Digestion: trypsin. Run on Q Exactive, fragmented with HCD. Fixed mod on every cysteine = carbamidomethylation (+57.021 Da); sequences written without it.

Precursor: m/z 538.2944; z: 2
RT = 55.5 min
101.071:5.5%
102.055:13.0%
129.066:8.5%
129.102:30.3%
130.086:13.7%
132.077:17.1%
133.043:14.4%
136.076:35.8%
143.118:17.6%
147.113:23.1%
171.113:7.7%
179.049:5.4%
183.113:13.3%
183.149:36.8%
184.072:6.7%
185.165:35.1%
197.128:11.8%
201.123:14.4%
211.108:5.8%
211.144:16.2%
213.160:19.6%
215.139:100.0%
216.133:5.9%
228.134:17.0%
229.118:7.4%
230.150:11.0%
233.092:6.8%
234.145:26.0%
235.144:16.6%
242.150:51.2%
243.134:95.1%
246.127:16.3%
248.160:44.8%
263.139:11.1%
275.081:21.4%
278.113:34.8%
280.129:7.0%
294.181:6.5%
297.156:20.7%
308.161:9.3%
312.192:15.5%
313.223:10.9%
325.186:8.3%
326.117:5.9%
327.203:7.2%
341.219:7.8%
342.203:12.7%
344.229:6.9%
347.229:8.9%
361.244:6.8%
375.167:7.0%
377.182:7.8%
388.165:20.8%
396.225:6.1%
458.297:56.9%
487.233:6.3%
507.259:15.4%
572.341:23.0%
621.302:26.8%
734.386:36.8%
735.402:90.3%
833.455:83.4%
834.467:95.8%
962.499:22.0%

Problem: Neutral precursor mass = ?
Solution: The neutral mass is 1074.574 Da, from (m/z − 1.00728) × 2.

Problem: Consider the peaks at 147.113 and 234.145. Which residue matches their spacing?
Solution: Gap: 87.032 | Match: serine (S) | Residue mass: 87.032

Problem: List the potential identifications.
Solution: IEVLNCISK
P(correct): 0.99
Not ruled out: none

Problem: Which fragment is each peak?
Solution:
215.139,a(2)
243.134,b(2)
833.455,y(7)
734.386,y(6)
129.102,y(1)-H2O
621.302,y(5)
234.145,y(2)
147.113,y(1)
962.499,y(8)
388.165,int(LNC)
507.259,y(4)
133.043,imm. C(cam)
130.086,y(1)-NH3
102.055,imm. E
342.203,b(3)
347.229,y(3)
327.203,int(VLN)
487.233,int(VLNC)
216.133,y(2)-H2O
Probable co-eluting peptide: AGIVYNPITK, charge 2, m/z 538.31; its peaks: b(2) 129.066, b(3) 242.150, y(2) 248.160, b(4) 341.219, y(3) 361.244, y(4) 458.297, y(5) 572.341, y(6) 735.402, y(7) 834.467